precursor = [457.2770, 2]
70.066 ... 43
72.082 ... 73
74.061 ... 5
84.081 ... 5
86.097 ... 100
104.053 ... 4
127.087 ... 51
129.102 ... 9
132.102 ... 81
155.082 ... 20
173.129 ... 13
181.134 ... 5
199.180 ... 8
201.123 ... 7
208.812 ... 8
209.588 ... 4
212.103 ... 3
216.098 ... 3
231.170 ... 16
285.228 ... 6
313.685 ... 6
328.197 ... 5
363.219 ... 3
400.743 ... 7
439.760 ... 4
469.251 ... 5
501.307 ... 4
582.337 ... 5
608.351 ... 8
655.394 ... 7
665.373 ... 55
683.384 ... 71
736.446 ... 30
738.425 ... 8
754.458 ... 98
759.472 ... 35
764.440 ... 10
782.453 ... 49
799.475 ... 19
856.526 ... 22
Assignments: 70.07 (Imm-P) | 72.08 (Imm-V) | 74.06 (Imm-T) | 86.10 (Imm-L/I) | 127.09 (a2) | 132.10 (y1) | 155.08 (b2) | 173.13 (internal TV-CO) | 201.12 (internal TV) | 212.10 (b3) | 231.17 (y2) | 469.25 (b5) | 582.34 (b6) | 655.39 (a7) | 665.37 (b7-H2O) | 683.38 (b7) | 754.46 (a8) | 759.47 (y7) | 764.44 (b8-H2O) | 782.45 (b8) | 856.53 (y8)
ID: GPGTRLTVL [0.99]
Elemental formula: C40H72N12O12 | Calculated monoisotopic mass: 912.5393 Da | Error: +0.2 ppm | Bonds covered: 7 of 8 | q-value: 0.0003

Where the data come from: Source organism: Homo sapiens. The sample: material: lung tumor tissue; clinical group: non-small cell lung carcinoma; extract: MHC class I immunoprecipitation (W6/32), eluted peptides. No protease digestion was performed before the peptides were measured. Data acquired on orbitrap.